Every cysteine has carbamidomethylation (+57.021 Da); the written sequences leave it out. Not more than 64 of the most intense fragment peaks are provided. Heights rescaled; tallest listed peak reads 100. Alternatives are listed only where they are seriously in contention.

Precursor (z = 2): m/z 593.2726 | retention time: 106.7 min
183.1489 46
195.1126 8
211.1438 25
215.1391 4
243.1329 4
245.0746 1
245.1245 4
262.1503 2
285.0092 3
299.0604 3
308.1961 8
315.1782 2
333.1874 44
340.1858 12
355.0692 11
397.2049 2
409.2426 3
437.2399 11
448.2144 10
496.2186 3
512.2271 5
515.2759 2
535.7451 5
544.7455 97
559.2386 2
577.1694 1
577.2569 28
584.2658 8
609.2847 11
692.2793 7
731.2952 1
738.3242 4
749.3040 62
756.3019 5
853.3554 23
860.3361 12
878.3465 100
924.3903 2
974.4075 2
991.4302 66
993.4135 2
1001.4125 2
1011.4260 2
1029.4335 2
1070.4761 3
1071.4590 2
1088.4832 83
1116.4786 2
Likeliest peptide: PPLEGDEDASR [confident]
PTMs: none; Formula: C48H76N14O21; Calculated mass: 1184.5309 Da; Neutral mass: 1184.531 Da; Order taken from the database: none
Ion assignments:
183.1489 46 int(PL-CO)
195.1126 8 b2
211.1438 25 int(PL)
215.1391 4 int(LE-CO)
243.1329 4 int(LE)
245.0746 1 int(DE)
245.1245 4 y2-NH3
262.1503 2 y2
285.0092 3 ?
299.0604 3 ?
308.1961 8 b3
315.1782 2 y3-H2O
333.1874 44 y3
340.1858 12 int(PLE)
355.0692 11 ?
397.2049 2 int(PLEG)
409.2426 3 a4
437.2399 11 b4
448.2144 10 y4
496.2186 3 y9++
512.2271 5 ?
515.2759 2 ?
535.7451 5 y10-H2O++
544.7455 97 y10++
559.2386 2 ?
577.1694 1 ?
577.2569 28 y5
584.2658 8 p-H2O++
609.2847 11 b6
692.2793 7 y6
731.2952 1 y7-H2O
738.3242 4 b7
749.3040 62 y7
756.3019 5 ?
853.3554 23 b8
860.3361 12 y8-H2O
878.3465 100 y8
924.3903 2 b9
974.4075 2 y9-NH3
991.4302 66 y9
993.4135 2 b10-H2O
1001.4125 2 ?
1011.4260 2 b10
1029.4335 2 ?
1070.4761 3 y10-H2O
1071.4590 2 y10-NH3
1088.4832 83 y10
1116.4786 2 ?

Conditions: Sampled organism(s): Homo sapiens. Recorded for this sample: strain: BT-474; material: cultured breast cancer cells; extract: phosphopeptide enrichment; fraction: 3. For these spectra the fragmentation method was HCD.